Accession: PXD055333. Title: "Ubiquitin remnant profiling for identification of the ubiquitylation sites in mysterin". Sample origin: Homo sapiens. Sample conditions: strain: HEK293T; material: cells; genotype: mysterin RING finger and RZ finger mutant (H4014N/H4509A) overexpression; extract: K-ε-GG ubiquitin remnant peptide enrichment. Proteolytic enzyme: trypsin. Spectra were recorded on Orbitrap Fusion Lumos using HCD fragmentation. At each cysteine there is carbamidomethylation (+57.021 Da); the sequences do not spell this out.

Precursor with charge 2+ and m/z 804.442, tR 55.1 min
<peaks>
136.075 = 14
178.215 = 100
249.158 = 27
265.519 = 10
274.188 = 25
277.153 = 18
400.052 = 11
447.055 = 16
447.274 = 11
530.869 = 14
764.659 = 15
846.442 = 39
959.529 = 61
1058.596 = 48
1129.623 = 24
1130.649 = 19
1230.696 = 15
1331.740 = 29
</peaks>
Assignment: YLTTAVITNK(+114.04)DVR
Reliability: 99%
Formula: C70H118N20O23 | Calculated monoisotopic mass: 1606.8679 Da | Share of listed intensity explained: 60% | Bond coverage: 7 of 12 | Taxon: Homo sapiens
Peak labels: {"imm Y": 136.08, "a2": 249.16, "y2": 274.19, "b2": 277.15, "y6": 846.44, "y7": 959.53, "y8": 1058.60, "y9": 1129.62, "y10": 1230.70, "y11": 1331.74}